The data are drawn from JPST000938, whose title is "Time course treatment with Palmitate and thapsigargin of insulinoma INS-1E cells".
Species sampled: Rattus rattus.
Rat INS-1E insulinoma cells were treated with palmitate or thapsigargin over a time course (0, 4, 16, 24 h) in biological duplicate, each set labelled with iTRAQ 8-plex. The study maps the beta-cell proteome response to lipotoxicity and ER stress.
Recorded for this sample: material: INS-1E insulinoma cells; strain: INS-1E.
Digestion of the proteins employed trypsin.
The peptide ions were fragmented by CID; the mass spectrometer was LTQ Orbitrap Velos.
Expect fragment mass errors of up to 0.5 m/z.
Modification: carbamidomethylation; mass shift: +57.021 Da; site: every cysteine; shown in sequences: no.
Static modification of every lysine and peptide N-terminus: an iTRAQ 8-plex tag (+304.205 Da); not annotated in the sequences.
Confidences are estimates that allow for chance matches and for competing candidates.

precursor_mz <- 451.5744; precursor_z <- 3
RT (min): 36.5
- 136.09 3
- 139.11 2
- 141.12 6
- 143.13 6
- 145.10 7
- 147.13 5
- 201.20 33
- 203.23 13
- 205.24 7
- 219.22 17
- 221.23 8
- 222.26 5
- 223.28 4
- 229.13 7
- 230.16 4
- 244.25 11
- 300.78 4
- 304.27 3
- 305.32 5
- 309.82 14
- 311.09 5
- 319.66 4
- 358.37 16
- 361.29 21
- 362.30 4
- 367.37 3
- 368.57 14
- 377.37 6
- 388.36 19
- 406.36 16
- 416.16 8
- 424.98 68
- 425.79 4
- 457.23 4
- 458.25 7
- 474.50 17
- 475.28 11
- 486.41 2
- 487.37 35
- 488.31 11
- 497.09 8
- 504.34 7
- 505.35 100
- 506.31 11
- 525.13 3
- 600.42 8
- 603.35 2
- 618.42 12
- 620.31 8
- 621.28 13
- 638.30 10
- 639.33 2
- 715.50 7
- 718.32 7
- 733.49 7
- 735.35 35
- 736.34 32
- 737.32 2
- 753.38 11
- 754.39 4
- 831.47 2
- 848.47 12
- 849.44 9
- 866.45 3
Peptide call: TVID[Dehydrated]YNGER (favoured) or T[Dehydrated]VIDYNGER (outside chance)
Protein: Protein disulfide-isomerase (P4hb, P04785); Location: 455-463; Observed mass: 1351.701 Da
Fragment ions (top candidate):
| m/z | ion |
|---|---|
| 136.09 | imm(Y) |
| 304.27 | y2 |
| 309.82 | b3^2 |
| 319.66 | y5^2 |
| 358.37 | b4^2 |
| 361.29 | y3 |
| 362.30 | y3 isotope |
| 368.57 | y6^2 |
| 406.36 | b1 |
| 424.98 | y7^2 |
| 457.23 | y4-H2O |
| 458.25 | y4-NH3 |
| 474.50 | y8^2 |
| 487.37 | b2-H2O |
| 488.31 | b2-H2O isotope |
| 497.09 | b6^2 |
| 505.35 | b2 |
| 506.31 | b2 isotope |
| 600.42 | b3-H2O |
| 618.42 | b3 |
| 620.31 | y5-H2O |
| 621.28 | y5-NH3 |
| 638.30 | y5 |
| 639.33 | y5 isotope |
| 715.50 | b4 |
| 718.32 | y6-NH3 |
| 735.35 | y6 |
| 848.47 | y7 |